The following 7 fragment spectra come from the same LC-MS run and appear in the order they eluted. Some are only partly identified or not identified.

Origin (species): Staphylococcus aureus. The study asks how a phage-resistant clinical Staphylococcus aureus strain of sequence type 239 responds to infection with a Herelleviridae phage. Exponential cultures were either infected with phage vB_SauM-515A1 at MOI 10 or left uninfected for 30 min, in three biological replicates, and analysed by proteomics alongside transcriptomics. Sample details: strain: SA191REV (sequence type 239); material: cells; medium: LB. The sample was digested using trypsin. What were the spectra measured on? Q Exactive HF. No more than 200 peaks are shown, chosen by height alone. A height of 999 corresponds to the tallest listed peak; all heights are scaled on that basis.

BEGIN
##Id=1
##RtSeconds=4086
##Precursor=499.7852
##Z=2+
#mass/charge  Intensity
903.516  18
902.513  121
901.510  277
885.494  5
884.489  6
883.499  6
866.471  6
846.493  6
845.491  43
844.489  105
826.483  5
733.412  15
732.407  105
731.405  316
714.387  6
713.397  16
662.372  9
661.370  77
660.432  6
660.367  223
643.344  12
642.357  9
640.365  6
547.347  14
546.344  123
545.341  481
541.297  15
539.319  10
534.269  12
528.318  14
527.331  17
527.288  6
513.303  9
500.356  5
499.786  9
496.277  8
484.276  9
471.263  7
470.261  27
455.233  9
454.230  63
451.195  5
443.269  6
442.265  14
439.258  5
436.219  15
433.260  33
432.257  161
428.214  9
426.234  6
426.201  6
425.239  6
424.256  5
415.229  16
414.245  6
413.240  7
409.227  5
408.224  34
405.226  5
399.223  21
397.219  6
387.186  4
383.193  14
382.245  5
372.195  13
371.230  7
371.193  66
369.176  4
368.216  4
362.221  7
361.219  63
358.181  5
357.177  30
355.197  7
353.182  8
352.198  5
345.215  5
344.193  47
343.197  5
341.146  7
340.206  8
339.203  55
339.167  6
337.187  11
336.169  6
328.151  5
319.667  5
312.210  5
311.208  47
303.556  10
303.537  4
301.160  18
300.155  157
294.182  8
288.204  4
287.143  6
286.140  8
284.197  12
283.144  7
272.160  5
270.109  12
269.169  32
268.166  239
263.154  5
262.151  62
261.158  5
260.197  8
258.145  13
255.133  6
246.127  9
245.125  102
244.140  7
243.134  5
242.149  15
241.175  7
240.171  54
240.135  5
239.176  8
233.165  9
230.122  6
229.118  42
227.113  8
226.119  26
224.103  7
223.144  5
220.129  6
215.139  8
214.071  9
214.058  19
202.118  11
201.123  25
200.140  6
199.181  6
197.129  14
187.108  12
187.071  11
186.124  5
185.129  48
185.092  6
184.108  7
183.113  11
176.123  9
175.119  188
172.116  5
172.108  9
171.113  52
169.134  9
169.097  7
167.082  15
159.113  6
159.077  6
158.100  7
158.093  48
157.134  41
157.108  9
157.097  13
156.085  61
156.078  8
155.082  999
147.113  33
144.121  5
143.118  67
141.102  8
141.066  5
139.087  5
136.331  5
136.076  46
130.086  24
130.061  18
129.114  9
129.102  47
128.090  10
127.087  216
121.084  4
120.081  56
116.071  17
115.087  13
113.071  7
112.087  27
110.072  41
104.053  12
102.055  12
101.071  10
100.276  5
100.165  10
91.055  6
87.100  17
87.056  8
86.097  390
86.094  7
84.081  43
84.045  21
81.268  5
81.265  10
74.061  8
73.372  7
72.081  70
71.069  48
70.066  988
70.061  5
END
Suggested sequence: PGLADLAVSR (near certain)
Monoisotopic mass: 997.5556 Da
Share of listed intensity explained: 86%
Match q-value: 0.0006
Order not shown by the fragments: none
Peaks accounted for:
| m/z | ion |
|---|---|
| 70.066 | P immonium |
| 71.069 | P immonium 13C |
| 72.081 | V immonium |
| 86.097 | L/I immonium |
| 87.100 | L/I immonium 13C |
| 112.087 | R-17 immonium |
| 127.087 | a2 |
| 128.090 | a2 13C |
| 129.114 | R immonium |
| 143.118 | int GL-28 |
| 144.121 | int GL-28 13C |
| 155.082 | b2 |
| 156.085 | b2 13C |
| 157.108 | y1-18 |
| 157.134 | int LA-28 |
| 158.093 | y1-17 |
| 159.077 | int AD-28 |
| 159.113 | int VS-28 |
| 169.097 | int VS-18 |
| 171.113 | int GL |
| 172.116 | int GL 13C |
| 175.119 | y1 |
| 176.123 | y1 13C |
| 185.129 | int LA |
| 187.071 | int AD |
| 187.108 | int VS |
| 201.123 | int DL-28 |
| 229.118 | int DL |
| 230.122 | int DL 13C |
| 240.135 | int AVS-18 |
| 240.171 | a3 |
| 241.175 | a3 13C |
| 242.149 | int GLA |
| 244.140 | y2-18 |
| 245.125 | y2-17 |
| 246.127 | y2-17 13C |
| 258.145 | int AVS |
| 262.151 | y2 |
| 263.154 | y2 13C |
| 268.166 | b3 |
| 269.169 | b3 13C |
| 284.197 | int LAV |
| 300.155 | int LAD |
| 301.160 | int LAD 13C |
| 311.208 | a4 |
| 312.210 | a4 13C |
| 339.203 | b4 |
| 340.206 | b4 13C |
| 344.193 | y3-17 |
| 357.177 | int GLAD |
| 358.181 | int GLAD 13C |
| 361.219 | y3 |
| 362.221 | y3 13C |
| 371.193 | int ADLA |
| 371.230 | int LAVS |
| 372.195 | int ADLA 13C |
| 399.223 | int DLAV |
| 413.240 | int LADL |
| 414.245 | y4-18 |
| 415.229 | y4-17 |
| 426.234 | a5 |
| 432.257 | y4 |
| 433.260 | y4 13C |
| 436.219 | b5-18 |
| 454.230 | b5 |
| 455.233 | b5 13C |
| 499.786 | precursor^2 |
| 527.331 | y5-18 |
| 528.318 | y5-17 |
| 545.341 | y5 |
| 546.344 | y5 13C |
| 547.347 | y5 13C2 |
| 642.357 | y6-18 |
| 643.344 | y6-17 |
| 660.367 | y6 |
| 661.370 | y6 13C |
| 662.372 | y6 13C2 |
| 713.397 | y7-18 |
| 731.405 | y7 |
| 732.407 | y7 13C |
| 733.412 | y7 13C2 |
| 826.483 | y8-18 |
| 844.489 | y8 |
| 845.491 | y8 13C |
| 846.493 | y8 13C2 |
| 883.499 | y9-18 |
| 884.489 | y9-17 |
| 885.494 | y9-17 13C |
| 901.510 | y9 |
| 902.513 | y9 13C |
| 903.516 | y9 13C2 |

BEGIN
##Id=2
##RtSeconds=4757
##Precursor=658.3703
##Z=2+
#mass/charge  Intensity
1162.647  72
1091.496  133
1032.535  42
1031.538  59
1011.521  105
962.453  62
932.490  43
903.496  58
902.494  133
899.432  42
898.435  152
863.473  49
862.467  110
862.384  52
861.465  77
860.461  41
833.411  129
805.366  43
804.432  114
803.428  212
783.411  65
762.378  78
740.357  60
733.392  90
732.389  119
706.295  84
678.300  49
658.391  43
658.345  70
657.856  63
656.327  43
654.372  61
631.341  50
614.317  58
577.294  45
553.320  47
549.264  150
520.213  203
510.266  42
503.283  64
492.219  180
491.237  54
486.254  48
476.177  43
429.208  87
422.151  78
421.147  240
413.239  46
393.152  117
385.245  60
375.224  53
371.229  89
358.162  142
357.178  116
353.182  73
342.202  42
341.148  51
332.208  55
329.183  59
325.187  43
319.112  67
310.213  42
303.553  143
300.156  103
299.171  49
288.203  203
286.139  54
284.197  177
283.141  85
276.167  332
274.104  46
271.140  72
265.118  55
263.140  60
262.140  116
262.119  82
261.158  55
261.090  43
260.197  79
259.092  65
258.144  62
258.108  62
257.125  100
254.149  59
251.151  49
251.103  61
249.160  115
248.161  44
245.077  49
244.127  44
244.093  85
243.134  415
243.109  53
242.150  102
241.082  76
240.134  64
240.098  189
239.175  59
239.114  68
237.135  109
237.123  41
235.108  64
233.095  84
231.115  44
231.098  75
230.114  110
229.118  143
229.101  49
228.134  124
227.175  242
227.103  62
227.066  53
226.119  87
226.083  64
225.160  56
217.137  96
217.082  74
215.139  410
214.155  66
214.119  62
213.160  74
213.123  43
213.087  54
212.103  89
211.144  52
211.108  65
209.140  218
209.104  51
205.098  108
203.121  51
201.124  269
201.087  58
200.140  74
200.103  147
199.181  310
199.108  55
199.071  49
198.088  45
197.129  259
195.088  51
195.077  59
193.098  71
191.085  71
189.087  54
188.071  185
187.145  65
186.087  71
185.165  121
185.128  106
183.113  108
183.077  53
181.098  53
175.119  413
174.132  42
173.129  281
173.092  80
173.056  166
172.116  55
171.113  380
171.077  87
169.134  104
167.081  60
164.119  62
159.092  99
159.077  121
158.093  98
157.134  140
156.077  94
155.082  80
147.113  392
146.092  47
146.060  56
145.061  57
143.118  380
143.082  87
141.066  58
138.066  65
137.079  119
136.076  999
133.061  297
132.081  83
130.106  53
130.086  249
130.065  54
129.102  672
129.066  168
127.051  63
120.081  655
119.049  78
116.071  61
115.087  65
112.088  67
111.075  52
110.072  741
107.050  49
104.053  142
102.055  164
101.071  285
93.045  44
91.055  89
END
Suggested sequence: GLLEVATQQIDK picked at isotope +1 (very likely)
Monoisotopic mass: 1313.7191 Da
Share of listed intensity explained: 18%
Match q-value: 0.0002
Order not shown by the fragments: G1-L2
Peaks accounted for:
| m/z | ion |
|---|---|
| 101.071 | Q immonium |
| 102.055 | E immonium |
| 129.102 | y1-18 |
| 130.086 | y1-17 |
| 130.106 | y1-18 13C |
| 143.118 | a2 |
| 147.113 | y1 |
| 171.113 | b2 |
| 172.116 | b2 13C |
| 244.127 | y2-18 |
| 262.140 | y2 |
| 284.197 | b3 |
| 375.224 | y3 |
| 385.245 | a4 |
| 413.239 | b4 |
| 486.254 | y4-17 |
| 503.283 | y4 |
| 614.317 | y5-17 |
| 631.341 | y5 |
| 732.389 | y6 |
| 733.392 | y6 13C |
| 803.428 | y7 |
| 804.432 | y7 13C |
| 902.494 | y8 |
| 903.496 | y8 13C |
| 1031.538 | y9 |
| 1032.535 | y9 13C |

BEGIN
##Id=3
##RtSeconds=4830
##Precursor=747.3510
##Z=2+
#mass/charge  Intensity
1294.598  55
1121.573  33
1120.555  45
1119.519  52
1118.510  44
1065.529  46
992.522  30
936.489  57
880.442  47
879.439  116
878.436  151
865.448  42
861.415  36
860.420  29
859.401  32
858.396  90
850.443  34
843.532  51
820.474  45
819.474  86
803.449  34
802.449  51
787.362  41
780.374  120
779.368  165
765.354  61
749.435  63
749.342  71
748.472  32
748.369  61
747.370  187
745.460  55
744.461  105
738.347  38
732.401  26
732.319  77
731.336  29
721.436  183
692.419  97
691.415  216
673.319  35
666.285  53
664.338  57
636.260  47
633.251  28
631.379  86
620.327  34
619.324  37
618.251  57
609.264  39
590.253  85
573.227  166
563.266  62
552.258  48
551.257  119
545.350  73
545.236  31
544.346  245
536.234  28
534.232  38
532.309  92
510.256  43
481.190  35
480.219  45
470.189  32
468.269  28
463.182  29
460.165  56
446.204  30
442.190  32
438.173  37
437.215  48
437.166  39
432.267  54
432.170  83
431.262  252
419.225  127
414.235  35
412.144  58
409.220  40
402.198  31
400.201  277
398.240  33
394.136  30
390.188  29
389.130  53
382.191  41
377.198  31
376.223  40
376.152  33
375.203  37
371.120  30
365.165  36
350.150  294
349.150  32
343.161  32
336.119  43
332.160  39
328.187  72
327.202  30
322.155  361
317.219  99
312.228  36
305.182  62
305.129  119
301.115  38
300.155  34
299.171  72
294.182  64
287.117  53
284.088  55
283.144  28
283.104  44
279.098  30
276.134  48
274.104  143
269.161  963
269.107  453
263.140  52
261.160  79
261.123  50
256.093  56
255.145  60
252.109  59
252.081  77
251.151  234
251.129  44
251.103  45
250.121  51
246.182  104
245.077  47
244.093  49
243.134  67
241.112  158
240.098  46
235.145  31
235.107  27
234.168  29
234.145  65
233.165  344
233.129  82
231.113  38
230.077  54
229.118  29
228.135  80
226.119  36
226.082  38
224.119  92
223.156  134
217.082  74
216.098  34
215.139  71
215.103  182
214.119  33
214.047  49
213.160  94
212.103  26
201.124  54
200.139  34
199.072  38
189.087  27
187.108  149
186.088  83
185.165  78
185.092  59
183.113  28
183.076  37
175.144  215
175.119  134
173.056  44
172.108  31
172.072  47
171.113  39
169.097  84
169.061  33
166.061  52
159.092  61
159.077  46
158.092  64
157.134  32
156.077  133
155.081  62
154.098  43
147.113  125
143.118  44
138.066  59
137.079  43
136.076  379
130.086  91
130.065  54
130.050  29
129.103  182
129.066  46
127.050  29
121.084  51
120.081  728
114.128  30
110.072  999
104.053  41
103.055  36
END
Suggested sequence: FIDPYANYSEFK (toss-up)
Peaks accounted for:
| m/z | ion |
|---|---|
| 120.081 | F immonium |
| 121.084 | F immonium 13C |
| 129.103 | y1-18 |
| 130.086 | y1-17 |
| 136.076 | Y immonium |
| 137.079 | Y immonium 13C |
| 147.113 | y1 |
| 233.165 | a2 |
| 234.168 | a2 13C |
| 261.160 | b2 |
| 294.182 | y2 |
| 510.256 | y4 |
| 551.257 | y9-17^2 |
| 673.319 | y5 |
| 738.347 | precursor-18^2 |
| 787.362 | y6 |
| 858.396 | y7 |
| 859.401 | y7 13C |
| 1118.510 | y9 |
| 1119.519 | y9 13C |

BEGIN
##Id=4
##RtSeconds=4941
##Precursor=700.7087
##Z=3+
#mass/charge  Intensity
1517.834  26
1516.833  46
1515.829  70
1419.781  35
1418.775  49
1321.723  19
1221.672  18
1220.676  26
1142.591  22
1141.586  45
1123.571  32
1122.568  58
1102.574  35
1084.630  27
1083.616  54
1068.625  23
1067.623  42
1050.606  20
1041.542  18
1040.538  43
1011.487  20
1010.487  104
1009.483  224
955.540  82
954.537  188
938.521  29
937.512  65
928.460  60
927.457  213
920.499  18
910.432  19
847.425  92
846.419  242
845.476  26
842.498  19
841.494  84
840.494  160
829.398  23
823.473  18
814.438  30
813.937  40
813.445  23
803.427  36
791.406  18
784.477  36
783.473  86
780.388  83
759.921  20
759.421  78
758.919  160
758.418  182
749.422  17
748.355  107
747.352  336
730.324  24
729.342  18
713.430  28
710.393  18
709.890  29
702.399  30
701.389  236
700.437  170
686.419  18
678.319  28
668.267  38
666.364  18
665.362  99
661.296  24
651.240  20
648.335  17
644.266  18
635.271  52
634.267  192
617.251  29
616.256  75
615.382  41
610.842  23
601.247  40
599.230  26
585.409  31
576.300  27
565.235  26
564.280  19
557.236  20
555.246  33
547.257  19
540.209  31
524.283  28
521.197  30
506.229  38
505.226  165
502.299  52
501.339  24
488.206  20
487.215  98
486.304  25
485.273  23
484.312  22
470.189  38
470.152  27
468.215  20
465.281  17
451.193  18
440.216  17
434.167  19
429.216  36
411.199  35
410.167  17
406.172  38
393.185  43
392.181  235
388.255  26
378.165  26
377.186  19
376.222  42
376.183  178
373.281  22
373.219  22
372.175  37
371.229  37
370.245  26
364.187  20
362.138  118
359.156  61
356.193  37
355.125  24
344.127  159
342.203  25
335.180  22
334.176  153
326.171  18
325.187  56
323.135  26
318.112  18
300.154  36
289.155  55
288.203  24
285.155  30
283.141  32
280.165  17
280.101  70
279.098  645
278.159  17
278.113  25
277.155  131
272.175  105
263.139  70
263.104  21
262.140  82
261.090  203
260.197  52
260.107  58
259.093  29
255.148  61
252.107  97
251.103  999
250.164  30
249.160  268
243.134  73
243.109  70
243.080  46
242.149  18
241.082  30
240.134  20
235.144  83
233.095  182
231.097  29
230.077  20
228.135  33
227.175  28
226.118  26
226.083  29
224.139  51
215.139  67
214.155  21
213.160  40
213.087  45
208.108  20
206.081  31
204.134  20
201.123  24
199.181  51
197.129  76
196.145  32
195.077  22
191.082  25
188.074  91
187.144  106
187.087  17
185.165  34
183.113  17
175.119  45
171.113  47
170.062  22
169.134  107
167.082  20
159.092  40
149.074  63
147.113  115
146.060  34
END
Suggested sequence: MQPVQPPTHELQNILTPR picked at isotope +1 (very likely)
Monoisotopic mass: 2098.0993 Da
Share of listed intensity explained: 12%
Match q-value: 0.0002
Order not shown by the fragments: M1-Q2, P3-Q5, E10-Q12, N13-I14
Peaks accounted for:
| m/z | ion |
|---|---|
| 175.119 | y1 |
| 235.144 | y4-17^2 |
| 243.080 | b2-17 |
| 255.148 | y2-17 |
| 260.107 | b2 |
| 272.175 | y2 |
| 356.193 | y3-17 |
| 373.219 | y3 |
| 486.304 | y4 |
| 610.842 | y10^2 |
| 709.890 | y12^2 |
| 710.393 | y12^2 13C |
| 713.430 | y6 |
| 758.418 | y13^2 |
| 758.919 | y13^2 13C |
| 759.421 | y13^2 13C2 |
| 759.921 | y13^2 13C3 |
| 813.445 | y14-18^2 |
| 813.937 | y14-17^2 |
| 814.438 | y14-17^2 13C |
| 823.473 | y7-18 |
| 1083.616 | y9 |
| 1220.676 | y10 |
| 1221.672 | y10 13C |
| 1321.723 | y11 |
| 1418.775 | y12 |
| 1419.781 | y12 13C |
| 1515.829 | y13 |
| 1516.833 | y13 13C |
| 1517.834 | y13 13C2 |

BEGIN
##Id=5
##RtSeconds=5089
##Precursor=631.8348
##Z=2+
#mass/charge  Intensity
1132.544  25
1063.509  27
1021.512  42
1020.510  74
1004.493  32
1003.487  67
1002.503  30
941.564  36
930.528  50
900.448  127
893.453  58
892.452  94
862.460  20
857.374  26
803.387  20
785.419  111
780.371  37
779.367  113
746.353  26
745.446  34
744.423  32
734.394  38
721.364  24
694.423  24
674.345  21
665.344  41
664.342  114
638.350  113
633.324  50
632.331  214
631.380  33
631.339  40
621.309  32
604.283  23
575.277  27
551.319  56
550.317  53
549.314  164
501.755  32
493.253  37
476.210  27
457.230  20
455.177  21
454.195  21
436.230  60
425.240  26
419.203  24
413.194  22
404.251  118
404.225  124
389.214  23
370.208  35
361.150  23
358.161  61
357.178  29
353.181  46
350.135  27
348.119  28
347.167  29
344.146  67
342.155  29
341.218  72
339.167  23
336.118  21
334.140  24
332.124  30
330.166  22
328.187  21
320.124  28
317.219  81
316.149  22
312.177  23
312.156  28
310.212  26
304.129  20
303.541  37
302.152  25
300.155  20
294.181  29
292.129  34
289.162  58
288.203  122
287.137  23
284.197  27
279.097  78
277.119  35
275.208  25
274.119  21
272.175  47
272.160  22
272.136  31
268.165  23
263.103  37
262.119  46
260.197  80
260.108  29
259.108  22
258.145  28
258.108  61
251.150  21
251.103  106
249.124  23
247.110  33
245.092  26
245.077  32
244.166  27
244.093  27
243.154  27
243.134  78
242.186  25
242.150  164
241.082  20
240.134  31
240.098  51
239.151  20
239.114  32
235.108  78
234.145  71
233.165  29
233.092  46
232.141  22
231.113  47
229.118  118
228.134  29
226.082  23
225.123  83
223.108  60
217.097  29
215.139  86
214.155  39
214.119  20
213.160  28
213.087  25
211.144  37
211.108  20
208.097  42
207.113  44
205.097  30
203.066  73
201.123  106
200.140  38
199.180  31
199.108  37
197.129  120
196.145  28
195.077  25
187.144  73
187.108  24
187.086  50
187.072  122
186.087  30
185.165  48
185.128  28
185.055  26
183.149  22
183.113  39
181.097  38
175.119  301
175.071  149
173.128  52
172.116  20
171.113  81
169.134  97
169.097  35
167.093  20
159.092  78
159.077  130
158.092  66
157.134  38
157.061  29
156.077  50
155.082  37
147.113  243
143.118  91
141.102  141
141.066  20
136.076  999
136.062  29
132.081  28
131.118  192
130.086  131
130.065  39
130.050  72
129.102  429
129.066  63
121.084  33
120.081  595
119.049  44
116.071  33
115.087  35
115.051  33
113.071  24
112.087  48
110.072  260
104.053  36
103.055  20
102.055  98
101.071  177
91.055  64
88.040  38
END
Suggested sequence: LQQLDDLFGGR picked at isotope +1 (near certain)
Monoisotopic mass: 1260.6463 Da
Share of listed intensity explained: 24%
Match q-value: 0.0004
Order not shown by the fragments: L1-Q2
Peaks accounted for:
| m/z | ion |
|---|---|
| 88.040 | D immonium |
| 101.071 | Q immonium |
| 112.087 | R-17 immonium |
| 120.081 | F immonium |
| 121.084 | F immonium 13C |
| 158.092 | y1-17 |
| 175.119 | y1 |
| 214.155 | a2 |
| 225.123 | b2-17 |
| 232.141 | y2 |
| 242.150 | b2 |
| 243.154 | b2 13C |
| 262.119 | int FGG |
| 272.136 | y3-17 |
| 289.162 | y3 |
| 344.146 | int LDD |
| 353.181 | b3-17 |
| 357.178 | int QLD |
| 370.208 | b3 |
| 419.203 | y4-17 |
| 436.230 | y4 |
| 457.230 | int LDDL |
| 501.755 | y9-18^2 |
| 549.314 | y5 |
| 550.317 | y5 13C |
| 664.342 | y6 |
| 665.344 | y6 13C |
| 779.367 | y7 |
| 780.371 | y7 13C |
| 892.452 | y8 |
| 893.453 | y8 13C |
| 1002.503 | y9-18 |
| 1003.487 | y9-17 |
| 1004.493 | y9-17 13C |
| 1020.510 | y9 |
| 1021.512 | y9 13C |

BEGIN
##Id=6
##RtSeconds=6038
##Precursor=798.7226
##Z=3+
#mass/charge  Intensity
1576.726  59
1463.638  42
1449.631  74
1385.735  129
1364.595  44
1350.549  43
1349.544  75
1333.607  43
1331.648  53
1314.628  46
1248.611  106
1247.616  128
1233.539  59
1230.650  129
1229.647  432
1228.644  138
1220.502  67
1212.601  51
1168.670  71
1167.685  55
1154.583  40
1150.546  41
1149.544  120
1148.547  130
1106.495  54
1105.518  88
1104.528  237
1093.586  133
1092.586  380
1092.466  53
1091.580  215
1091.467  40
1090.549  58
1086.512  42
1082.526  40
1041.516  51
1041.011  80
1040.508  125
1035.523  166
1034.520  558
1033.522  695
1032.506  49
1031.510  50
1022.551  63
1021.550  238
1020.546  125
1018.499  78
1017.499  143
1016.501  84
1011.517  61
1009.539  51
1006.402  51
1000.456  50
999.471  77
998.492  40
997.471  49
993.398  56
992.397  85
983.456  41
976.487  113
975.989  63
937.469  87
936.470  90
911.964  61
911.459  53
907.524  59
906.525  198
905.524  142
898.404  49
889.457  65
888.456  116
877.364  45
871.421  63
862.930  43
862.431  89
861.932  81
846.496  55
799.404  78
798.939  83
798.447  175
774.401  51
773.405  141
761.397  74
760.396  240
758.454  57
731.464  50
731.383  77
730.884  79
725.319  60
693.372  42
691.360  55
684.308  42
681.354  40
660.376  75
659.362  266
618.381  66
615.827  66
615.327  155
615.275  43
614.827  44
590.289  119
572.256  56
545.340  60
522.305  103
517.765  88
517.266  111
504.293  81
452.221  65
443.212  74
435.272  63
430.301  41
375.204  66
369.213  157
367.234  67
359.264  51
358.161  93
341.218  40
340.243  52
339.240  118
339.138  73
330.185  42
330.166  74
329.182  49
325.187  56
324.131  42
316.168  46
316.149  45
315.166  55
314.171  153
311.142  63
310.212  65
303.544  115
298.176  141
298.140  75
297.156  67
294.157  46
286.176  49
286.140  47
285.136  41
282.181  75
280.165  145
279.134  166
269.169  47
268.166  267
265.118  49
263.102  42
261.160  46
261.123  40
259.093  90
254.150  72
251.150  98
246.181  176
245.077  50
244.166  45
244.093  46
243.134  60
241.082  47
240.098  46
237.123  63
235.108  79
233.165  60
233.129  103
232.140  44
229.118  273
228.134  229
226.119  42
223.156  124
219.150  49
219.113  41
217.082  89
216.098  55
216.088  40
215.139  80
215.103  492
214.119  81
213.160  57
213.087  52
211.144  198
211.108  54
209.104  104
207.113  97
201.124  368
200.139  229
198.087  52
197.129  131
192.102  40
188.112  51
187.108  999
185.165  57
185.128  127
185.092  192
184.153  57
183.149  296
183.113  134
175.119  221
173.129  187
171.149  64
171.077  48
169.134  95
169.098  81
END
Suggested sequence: NLFTGWEDVNLSEQGINEATR picked at isotope +1 (very likely)
Monoisotopic mass: 2392.1295 Da
Share of listed intensity explained: 10%
Order not shown by the fragments: N1-L2, T4-V9, N10-L11, G15-I16, N17-T20
Peaks accounted for:
| m/z | ion |
|---|---|
| 175.119 | y1 |
| 200.139 | a2 |
| 211.108 | b2-17 |
| 228.134 | b2 |
| 375.204 | b3 |
| 590.289 | y5 |
| 760.396 | y7 |
| 761.397 | y7 13C |
| 871.421 | y8-17 |
| 888.456 | y8 |
| 889.457 | y8 13C |
| 1017.499 | y9 |
| 1018.499 | y9 13C |
| 1086.512 | y10-18 |
| 1104.528 | y10 |
| 1314.628 | y12-17 |
| 1331.648 | y12 |

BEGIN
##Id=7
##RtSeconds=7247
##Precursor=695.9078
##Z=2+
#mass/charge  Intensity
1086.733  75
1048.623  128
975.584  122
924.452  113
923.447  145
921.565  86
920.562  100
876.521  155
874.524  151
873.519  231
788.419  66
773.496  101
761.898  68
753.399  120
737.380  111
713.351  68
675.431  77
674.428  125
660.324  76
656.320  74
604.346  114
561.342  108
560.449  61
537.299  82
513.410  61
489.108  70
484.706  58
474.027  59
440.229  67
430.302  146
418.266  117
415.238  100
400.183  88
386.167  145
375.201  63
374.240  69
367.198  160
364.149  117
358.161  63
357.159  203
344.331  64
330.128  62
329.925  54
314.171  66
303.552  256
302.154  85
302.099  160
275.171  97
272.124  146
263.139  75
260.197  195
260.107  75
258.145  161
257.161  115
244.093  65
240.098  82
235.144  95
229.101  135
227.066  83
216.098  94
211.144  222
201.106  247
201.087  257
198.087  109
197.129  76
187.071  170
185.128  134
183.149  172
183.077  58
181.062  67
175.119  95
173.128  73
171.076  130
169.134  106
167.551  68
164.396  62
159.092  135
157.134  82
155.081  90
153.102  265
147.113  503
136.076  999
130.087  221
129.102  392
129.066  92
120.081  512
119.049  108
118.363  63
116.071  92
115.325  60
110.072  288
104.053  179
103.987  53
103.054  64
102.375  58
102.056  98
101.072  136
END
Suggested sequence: LPMQFVLMGLIK picked at isotope +1 (near certain)
Monoisotopic mass: 1388.7924 Da
Share of listed intensity explained: 30%
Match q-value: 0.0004
Order not shown by the fragments: L1-P2, G9-L10
Peaks accounted for:
| m/z | ion |
|---|---|
| 101.072 | Q immonium |
| 104.053 | M immonium |
| 120.081 | F immonium |
| 129.102 | y1-18 |
| 130.087 | y1-17 |
| 147.113 | y1 |
| 183.149 | a2 |
| 211.144 | b2 |
| 260.197 | y2 |
| 302.154 | int LMG |
| 357.159 | int PMQ |
| 358.161 | int PMQ 13C |
| 375.201 | int QFV |
| 415.238 | int LMGL |
| 430.302 | y4 |
| 561.342 | y5 |
| 674.428 | y6 |
| 675.431 | y6 13C |
| 773.496 | y7 |
| 920.562 | y8 |
| 921.565 | y8 13C |
| 1048.623 | y9 |